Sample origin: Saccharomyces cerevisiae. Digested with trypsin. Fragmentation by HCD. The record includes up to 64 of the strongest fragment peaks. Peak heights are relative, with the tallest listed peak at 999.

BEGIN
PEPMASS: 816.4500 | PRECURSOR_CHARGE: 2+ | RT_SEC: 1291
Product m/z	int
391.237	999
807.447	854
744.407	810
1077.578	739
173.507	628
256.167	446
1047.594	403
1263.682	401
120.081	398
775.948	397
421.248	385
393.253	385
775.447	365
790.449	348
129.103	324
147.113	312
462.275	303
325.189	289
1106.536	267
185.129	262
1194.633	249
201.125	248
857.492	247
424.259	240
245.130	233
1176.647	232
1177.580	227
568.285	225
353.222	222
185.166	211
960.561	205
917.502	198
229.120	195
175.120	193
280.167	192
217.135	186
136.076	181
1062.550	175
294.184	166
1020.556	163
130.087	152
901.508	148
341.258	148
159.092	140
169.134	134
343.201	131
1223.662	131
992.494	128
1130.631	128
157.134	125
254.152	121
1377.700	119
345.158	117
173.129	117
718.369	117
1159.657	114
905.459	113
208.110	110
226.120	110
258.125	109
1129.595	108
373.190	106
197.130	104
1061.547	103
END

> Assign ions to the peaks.
147.113 = y1+ +K; 294.184 = y2+ +F; 391.237 = y3+ +P; 462.275 = y4+ +A; 790.449 = y8+; 960.561 = y10+ +GL; 1047.594 = y11+ +S; 1194.633 = y12+ +M(ox); 226.120 = b2+ +QP; 325.189 = b3+ +V; 129.103 = y1-H2O+; 130.087 = y1-NH3+; 1130.631 = y12-CH4SO+; 208.110 = b2-H2O+; 421.248 = b4-NH3+; 568.285 = b5-NH3+; 1223.662 = b13-H2O+; 807.447 = precursor-H2O++; 343.201 = int. TGLA; 120.081 = imm. F

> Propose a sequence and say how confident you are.
QPVIM(ox)SGLGTGLAPFK
Confidence: almost certain
Close rivals: none in contention

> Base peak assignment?
The peak at m/z 391.237 is the ion y3+, which here means the last 3 residues (PFK), charge 1+.

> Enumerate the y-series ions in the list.
y1, y2, y3, y4, y8, y10, y11 and y12.